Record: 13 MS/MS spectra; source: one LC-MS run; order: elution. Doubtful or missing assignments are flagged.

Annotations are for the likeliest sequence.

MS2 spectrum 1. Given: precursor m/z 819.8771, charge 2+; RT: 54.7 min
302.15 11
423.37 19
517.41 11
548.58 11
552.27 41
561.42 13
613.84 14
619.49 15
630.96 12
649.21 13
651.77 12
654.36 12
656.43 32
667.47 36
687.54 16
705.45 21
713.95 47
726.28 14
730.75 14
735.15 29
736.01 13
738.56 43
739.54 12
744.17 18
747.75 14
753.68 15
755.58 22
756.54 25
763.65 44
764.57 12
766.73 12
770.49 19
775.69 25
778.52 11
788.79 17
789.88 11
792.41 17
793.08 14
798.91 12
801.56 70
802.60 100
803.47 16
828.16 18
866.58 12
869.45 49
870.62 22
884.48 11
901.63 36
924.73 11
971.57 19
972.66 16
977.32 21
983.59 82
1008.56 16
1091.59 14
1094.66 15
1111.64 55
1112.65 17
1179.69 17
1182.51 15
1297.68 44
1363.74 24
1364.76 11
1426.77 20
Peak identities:
ion	m/z
y3	423.37
y4	552.27
y5	667.47
y6	738.56
y7	869.45
y8	983.59
y9	1111.64
y11	1297.68
y12	1426.77
y12 2+	713.95
y13 2+	763.65
b6	656.43
b7	770.49
b8	901.63
b12	1363.74
b8-NH3	884.48
y6 isotope	739.54
y7 isotope	870.62
y9 isotope	1112.65
b12 isotope	1364.76
Peptide matches:
1. IVEDAQNMADEFTR (99%)
Monoisotopic mass: 1637.7355 Da
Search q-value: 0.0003

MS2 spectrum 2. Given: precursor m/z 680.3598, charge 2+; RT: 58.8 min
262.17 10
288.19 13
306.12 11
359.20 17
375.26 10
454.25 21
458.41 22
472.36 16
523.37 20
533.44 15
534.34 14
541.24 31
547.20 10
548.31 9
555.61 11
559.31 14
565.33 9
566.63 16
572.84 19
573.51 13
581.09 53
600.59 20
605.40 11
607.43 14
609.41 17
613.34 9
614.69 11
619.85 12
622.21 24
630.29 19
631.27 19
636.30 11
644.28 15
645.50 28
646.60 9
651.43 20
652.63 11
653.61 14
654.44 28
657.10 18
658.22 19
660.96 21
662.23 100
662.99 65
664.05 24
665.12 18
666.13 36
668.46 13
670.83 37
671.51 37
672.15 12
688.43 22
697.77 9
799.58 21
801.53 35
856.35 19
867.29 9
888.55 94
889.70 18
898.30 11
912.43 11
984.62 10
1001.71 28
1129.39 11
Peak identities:
ion	m/z
y4	458.41
y5	573.51
y6	688.43
y7	801.53
y8	888.55
y9	1001.71
y11 2+	609.41
b4	359.20
b5	472.36
b6	559.31
y9-NH3	984.62
b5-H2O	454.25
b7-H2O	654.44
precursor-H2O 2+	671.51
y8 isotope	889.70
Peptide matches:
1. AASELSIDDVIAR (99%)
Monoisotopic mass: 1358.7042 Da
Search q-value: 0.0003

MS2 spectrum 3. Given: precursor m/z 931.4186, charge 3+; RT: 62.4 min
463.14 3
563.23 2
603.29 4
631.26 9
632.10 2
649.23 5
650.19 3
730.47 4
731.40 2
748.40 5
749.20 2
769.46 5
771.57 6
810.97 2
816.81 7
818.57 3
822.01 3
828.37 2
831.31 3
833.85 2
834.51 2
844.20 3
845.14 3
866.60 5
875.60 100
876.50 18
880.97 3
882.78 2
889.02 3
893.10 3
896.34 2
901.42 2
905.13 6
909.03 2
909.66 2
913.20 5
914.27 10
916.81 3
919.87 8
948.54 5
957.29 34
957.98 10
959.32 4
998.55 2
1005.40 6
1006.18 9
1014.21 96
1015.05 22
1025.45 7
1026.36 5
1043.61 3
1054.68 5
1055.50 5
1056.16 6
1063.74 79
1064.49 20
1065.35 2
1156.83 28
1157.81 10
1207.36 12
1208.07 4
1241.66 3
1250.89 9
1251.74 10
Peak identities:
ion	m/z
y15 2+	769.46
y17 2+	875.60
y18 2+	957.29
y19 2+	1014.21
y20 2+	1063.74
y21 2+	1156.83
y22 2+	1207.36
y23 2+	1250.89
b4-H2O	463.14
b5-H2O	649.23
b8-H2O	1025.45
b5-H2O isotope	650.19
Peptide matches:
1. EYSTWVNYPDGANIGAFSSNDKDNK (90%)
Monoisotopic mass: 2791.2362 Da
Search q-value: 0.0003

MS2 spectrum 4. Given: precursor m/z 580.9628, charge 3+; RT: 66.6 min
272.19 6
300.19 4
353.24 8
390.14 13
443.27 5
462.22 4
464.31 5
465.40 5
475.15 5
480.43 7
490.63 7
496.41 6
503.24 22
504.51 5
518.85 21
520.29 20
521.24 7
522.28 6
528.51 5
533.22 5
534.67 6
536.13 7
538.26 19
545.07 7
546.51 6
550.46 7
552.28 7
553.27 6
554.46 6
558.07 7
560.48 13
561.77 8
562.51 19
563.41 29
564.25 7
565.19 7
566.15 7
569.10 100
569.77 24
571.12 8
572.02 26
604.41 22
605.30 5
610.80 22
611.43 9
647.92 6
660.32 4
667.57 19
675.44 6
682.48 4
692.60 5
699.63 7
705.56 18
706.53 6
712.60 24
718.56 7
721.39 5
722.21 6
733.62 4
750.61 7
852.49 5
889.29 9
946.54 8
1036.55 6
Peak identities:
ion	m/z
y3	390.14
y4	503.24
y5	604.41
y6	705.56
y6 2+	353.24
y7	852.49
y13 2+	721.39
b2	300.19
b8	889.29
b9	1036.55
b9 2+	518.85
b10 2+	569.10
b10-H2O 2+	560.48
b11-H2O 2+	610.80
b12-H2O 2+	667.57
a2	272.19
y5 isotope	605.30
y6 isotope	706.53
Peptide matches:
1. WLGGM(ox)LTNFTTIQSR (99%)
Monoisotopic mass: 1739.8665 Da
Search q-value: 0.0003

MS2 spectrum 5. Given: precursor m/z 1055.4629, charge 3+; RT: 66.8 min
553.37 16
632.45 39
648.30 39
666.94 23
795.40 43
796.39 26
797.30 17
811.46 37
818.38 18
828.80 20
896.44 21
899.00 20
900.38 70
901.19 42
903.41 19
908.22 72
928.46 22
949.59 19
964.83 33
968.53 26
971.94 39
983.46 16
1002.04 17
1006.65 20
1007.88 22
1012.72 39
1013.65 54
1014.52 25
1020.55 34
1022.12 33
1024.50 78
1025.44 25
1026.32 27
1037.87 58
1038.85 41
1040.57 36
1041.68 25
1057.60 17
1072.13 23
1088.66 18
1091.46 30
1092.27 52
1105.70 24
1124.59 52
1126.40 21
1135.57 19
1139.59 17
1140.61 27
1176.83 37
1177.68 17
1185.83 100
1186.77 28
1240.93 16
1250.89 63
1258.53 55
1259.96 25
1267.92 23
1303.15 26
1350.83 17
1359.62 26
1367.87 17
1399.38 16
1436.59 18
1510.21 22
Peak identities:
ion	m/z
y6	632.45
y7	795.40
y8	896.44
y10	1024.50
y14	1350.83
y19 2+	964.83
b8	903.41
b16 2+	908.22
b18 2+	971.94
b23 2+	1185.83
b19-H2O 2+	1012.72
b23-H2O 2+	1176.83
b27-H2O 2+	1436.59
y7 isotope	796.39
y10 isotope	1025.44
Peptide matches:
1. VEEWGQSSM(ox)EGDYSNVGAVVGATYPEMGAK (75%)
2. VEEWGQSSMEGDYSNVGAVVGATYPEM(ox)GAK (15%)
Too few site-determining ions to place the modification firmly.

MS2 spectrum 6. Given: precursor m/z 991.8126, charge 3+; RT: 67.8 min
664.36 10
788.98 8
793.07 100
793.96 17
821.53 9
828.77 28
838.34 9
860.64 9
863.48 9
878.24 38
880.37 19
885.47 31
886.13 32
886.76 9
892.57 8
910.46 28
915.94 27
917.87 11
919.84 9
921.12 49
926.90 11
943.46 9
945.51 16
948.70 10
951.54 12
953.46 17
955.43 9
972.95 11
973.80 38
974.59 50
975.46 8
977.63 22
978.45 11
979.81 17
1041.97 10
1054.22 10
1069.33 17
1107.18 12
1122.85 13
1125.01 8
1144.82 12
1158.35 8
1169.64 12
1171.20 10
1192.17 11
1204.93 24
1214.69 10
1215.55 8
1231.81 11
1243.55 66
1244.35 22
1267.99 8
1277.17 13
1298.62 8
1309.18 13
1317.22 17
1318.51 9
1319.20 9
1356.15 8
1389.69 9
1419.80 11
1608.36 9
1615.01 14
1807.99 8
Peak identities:
ion	m/z
y10	945.51
y16 2+	793.07
y17 2+	828.77
y18 2+	885.47
y19 2+	921.12
y20 2+	977.63
y21 2+	1041.97
y23 2+	1171.20
y24 2+	1214.69
y26 3+	878.24
y27 3+	915.94
b12	1318.51
b13	1389.69
b18 2+	979.81
b25-H2O 2+	1298.62
y25 2+ or b24 2+	1243.55
Peptide matches:
1. DILFGSEEELANAPVNEEAEKAGAEAAAK (90%)
Monoisotopic mass: 2972.4251 Da
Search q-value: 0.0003

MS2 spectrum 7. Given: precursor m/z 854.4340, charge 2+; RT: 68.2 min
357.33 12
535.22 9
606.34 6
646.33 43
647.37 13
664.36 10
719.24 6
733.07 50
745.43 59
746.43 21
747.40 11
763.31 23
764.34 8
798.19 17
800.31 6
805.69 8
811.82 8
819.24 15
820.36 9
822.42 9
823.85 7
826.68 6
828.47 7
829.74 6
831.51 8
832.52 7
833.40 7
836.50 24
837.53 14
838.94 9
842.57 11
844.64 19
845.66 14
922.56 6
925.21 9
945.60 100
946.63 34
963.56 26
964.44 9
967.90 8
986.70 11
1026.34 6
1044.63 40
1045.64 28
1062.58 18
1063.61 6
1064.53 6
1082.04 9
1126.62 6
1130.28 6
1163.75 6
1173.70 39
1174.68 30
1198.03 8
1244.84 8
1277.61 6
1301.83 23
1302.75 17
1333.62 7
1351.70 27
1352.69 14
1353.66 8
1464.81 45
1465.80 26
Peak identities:
ion	m/z
y3	357.33
y7	745.43
y8	844.64
y9	945.60
y10	1044.63
y11	1173.70
y12	1244.84
y13	1301.83
y14	1464.81
y14 2+	733.07
b5	535.22
b6	664.36
b7	763.31
b9	963.56
b10	1062.58
b11	1163.75
b13	1351.70
y8-H2O	826.68
b12-NH3	1277.61
b13-H2O	1333.62
y6 or b6-H2O	646.33
b7 isotope	764.34
y9 isotope	946.63
b9 isotope	964.44
y10 isotope	1045.64
b10 isotope	1063.61
y11 isotope	1174.68
y13 isotope	1302.75
b13 isotope	1352.69
y14 isotope	1465.80
Peptide matches:
1. DQYGAEVTVVTMGLPK (99%)
Monoisotopic mass: 1706.8549 Da
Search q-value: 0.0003

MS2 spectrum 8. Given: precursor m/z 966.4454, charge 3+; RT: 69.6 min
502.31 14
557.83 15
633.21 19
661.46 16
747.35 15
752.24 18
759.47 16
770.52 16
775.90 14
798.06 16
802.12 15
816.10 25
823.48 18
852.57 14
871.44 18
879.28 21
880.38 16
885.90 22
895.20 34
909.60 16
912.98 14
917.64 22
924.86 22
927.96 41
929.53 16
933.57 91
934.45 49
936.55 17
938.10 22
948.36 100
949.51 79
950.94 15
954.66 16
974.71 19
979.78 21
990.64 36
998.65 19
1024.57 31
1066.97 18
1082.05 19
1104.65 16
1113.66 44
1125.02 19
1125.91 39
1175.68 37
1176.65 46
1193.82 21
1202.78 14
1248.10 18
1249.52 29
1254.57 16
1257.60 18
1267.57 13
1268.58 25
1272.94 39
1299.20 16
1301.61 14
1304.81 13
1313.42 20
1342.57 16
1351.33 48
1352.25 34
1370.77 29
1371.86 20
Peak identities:
ion	m/z
y6	633.21
y7	770.52
y9	998.65
y10	1113.66
y13	1370.77
y14 2+	759.47
y15 2+	816.10
y21 2+	1125.02
y22 2+	1175.68
y25 2+	1351.33
y26 3+	933.57
b12	1267.57
b23 2+	1254.57
y5-NH3	502.31
b12-H2O	1249.52
y13 isotope	1371.86
Peptide matches:
1. VPTSYTSDTEGELFGSIDEVHNEVSGK (99%)
Monoisotopic mass: 2896.3250 Da
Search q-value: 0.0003

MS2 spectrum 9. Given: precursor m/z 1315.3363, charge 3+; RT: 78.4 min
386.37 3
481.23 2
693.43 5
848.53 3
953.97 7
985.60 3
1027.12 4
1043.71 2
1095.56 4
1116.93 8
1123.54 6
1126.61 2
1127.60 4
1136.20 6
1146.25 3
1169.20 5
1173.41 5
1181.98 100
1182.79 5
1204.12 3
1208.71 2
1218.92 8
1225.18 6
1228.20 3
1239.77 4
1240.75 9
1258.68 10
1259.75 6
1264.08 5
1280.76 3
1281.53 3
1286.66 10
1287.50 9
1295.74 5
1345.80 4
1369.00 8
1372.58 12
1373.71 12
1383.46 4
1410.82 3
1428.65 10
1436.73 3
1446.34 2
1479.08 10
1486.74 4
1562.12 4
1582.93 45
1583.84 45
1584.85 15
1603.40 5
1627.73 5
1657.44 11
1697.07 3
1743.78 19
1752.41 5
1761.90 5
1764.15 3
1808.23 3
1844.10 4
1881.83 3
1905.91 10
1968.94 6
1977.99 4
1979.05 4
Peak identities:
ion	m/z
y12	1258.68
y13	1372.58
y15	1582.93
y16 2+	848.53
b6	481.23
b12	1126.61
b13	1239.77
b19	1905.91
b24 2+	1181.98
b26 2+	1286.66
y12-H2O	1240.75
y36-H2O 2+	1844.10
b28-H2O 2+	1383.46
y12 isotope	1259.75
y13 isotope	1373.71
y15 isotope	1583.84
Peptide matches:
1. APAAIGPYSQGIIAGDFLYASGQIPINPATGEIEGEDIK (60%)

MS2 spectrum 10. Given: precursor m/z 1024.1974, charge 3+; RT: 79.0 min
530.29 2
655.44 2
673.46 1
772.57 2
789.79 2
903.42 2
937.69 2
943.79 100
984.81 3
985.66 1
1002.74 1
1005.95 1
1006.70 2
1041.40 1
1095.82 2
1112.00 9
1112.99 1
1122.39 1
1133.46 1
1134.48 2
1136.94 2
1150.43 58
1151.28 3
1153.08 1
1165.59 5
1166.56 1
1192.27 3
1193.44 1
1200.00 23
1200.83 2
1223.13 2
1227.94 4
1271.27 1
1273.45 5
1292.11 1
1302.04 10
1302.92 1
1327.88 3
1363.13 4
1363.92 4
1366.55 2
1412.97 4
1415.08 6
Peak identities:
ion	m/z
y20 2+	1150.43
y21 2+	1200.00
y22 2+	1273.45
y23 2+	1302.04
y24 2+	1366.55
y25 2+	1415.08
b7	772.57
Peptide matches:
1. ELPEGFVPDTTFVLVDTDKYVGVFNLR (90%)
Monoisotopic mass: 3069.5699 Da
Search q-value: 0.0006

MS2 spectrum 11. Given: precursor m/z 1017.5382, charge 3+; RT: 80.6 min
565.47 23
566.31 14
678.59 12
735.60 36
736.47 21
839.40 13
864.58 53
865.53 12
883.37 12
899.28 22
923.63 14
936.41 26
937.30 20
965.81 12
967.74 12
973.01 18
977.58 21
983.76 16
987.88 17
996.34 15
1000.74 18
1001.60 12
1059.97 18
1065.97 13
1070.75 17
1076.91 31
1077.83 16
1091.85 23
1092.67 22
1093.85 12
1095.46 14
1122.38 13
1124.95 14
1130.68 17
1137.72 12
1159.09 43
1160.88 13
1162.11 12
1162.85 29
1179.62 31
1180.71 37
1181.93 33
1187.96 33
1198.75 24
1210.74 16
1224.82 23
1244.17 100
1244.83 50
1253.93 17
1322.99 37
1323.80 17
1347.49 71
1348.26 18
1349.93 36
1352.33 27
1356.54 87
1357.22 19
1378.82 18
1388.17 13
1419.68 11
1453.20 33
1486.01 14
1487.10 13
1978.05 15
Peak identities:
ion	m/z
y5	565.47
y6	678.59
y7	735.60
y8	864.58
y9	977.58
y10	1092.67
y11	1179.62
y13	1349.93
y21 2+	1137.72
y25 2+	1356.54
b10	1076.91
b12	1322.99
b13	1486.01
b21 2+	1159.09
b23 2+	1244.17
b27 2+	1453.20
y25-H2O 2+	1347.49
y7 isotope	736.47
y8 isotope	865.53
b10 isotope	1077.83
y10 isotope	1093.85
b12 isotope	1323.80
b13 isotope	1487.10
Peptide matches:
1. ILIPLINEGIFVYSEGISDIEGIDTAMK (90%)
Monoisotopic mass: 3049.5933 Da
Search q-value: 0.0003

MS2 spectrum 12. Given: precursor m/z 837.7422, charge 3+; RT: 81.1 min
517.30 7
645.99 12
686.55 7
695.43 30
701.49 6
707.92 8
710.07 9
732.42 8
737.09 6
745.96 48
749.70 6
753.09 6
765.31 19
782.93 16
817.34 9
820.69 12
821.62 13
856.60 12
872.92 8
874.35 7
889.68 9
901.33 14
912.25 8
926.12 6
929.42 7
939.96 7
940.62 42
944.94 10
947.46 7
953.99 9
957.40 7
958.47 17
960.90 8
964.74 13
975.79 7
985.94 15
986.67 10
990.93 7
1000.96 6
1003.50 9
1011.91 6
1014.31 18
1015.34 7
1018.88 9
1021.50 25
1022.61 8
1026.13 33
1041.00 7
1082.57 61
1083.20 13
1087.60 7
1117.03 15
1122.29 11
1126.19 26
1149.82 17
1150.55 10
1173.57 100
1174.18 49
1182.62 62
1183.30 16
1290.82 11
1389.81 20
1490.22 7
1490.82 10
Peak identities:
ion	m/z
y7	817.34
y9	1021.50
b8	901.33
b9	1014.31
b11 2+	645.99
b12	1389.81
b12 2+	695.43
b13	1490.82
b13 2+	745.96
b16 2+	912.25
b18 2+	1026.13
b19 2+	1082.57
b20 2+	1126.19
b21 2+	1182.62
y8-NH3	947.46
y9-H2O	1003.50
b12-H2O 2+	686.55
b14-H2O 2+	765.31
b20-H2O 2+	1117.03
b21-H2O 2+	1173.57
b9 isotope	1015.34
y9 isotope	1022.61
Peptide matches:
1. NVSEEVNEIFEVTGFQDILSIE (90%)
Monoisotopic mass: 2510.2064 Da
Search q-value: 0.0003

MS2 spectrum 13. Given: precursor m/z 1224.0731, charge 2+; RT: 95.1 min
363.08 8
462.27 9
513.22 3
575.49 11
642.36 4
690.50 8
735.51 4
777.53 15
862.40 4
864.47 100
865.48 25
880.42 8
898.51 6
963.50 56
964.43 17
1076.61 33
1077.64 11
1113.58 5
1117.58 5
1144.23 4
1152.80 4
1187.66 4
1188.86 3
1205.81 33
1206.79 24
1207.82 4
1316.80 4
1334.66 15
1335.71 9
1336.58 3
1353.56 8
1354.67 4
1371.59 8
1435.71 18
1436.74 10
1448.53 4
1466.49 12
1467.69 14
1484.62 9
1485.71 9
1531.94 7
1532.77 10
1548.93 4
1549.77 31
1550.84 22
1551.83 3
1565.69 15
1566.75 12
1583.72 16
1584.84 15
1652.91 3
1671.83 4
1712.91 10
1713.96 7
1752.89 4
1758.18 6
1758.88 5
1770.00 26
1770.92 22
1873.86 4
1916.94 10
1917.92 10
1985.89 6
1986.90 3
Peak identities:
ion	m/z
y3	363.08
y4	462.27
y5	575.49
y6	690.50
y7	777.53
y8	864.47
y9	963.50
y10	1076.61
y11	1205.81
y12	1334.66
y13	1435.71
y14	1549.77
y15	1712.91
y16	1770.00
y17	1916.94
y20 2+	1117.58
b8	735.51
b9	898.51
b11	1113.58
b13	1371.59
b14	1484.62
b15	1583.72
b19	1985.89
y11-H2O	1187.66
y12-H2O	1316.80
y14-NH3	1532.77
y16-NH3	1752.89
y21-H2O 2+	1144.23
b6-H2O	513.22
b9-H2O	880.42
b13-H2O	1353.56
b14-NH3	1467.69
b15-H2O	1565.69
b16-H2O	1652.91
y8 isotope	865.48
y9 isotope	964.43
y10 isotope	1077.64
y11 isotope	1206.79
y12 isotope	1335.71
y13 isotope	1436.74
b14 isotope	1485.71
y14 isotope	1550.84
b15 isotope	1584.84
y15 isotope	1713.96
y16 isotope	1770.92
y17 isotope	1917.92
Peptide matches:
1. AAATESFGYNTEEIVSSDIVGMR (99%)
Monoisotopic mass: 2446.1322 Da
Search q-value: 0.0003

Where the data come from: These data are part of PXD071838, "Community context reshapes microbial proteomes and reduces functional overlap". Digestion was done with trypsin. Fragmented by CID. Fragment masses are of low resolution, good to about 0.5 m/z.